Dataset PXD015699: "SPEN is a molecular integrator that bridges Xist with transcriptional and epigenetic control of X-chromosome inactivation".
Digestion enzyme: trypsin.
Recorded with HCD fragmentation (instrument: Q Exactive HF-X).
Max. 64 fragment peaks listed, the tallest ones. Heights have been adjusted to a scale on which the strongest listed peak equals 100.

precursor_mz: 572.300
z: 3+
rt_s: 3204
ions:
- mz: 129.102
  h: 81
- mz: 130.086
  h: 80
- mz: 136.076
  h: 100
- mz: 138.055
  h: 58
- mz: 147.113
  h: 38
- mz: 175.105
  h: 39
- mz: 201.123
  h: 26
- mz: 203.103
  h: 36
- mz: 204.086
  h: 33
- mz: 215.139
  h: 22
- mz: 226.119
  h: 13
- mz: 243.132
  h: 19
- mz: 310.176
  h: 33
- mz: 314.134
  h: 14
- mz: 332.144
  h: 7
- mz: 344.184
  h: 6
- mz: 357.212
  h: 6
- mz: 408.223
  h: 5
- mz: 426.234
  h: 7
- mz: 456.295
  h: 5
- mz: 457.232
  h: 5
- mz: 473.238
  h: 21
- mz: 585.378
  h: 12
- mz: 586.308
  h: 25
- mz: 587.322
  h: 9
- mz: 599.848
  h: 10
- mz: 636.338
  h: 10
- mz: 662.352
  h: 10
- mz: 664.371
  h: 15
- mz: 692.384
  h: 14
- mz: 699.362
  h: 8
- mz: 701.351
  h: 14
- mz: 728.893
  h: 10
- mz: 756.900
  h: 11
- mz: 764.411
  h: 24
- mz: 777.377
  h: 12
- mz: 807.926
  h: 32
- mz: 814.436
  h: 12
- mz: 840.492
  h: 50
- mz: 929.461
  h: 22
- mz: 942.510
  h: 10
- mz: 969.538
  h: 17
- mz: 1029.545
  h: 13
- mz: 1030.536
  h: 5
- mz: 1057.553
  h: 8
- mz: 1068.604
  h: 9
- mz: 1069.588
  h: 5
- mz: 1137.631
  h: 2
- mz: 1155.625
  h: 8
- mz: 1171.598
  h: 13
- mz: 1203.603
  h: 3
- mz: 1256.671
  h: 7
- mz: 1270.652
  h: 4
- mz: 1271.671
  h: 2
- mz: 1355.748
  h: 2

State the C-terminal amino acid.
Residue: lysine (K).

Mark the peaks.
147.113: y1+ +K | 310.176: y2+ +Y | 473.238: y3+ +Y | 701.351: y5+ +DI | 814.436: y6+ +L | 929.461: y7+ +D | 1057.553: y8+ +K | 1171.598: y9+ +N | 586.308: y9++ | 692.384: y11++ +LV | 756.900: y12++ +E | 203.103: b2+ +TT | 332.144: b3+ +E | 129.102: y1-H2O+ | 130.086: y1-NH3+ | 314.134: b3-H2O+ | 175.105: a2+ | 215.139: internal EL-CO | 243.132: internal EL | 344.184: internal TEL | 357.212: internal KDL | 457.232: internal DLDI | 136.076: Imm-Y

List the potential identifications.
- TTELVNKDLDIYYK, firm

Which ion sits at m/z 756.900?
Assignment for m/z 756.900: y12++, i.e. the last 12 residues (ELVNKDLDIYYK), charge 2+.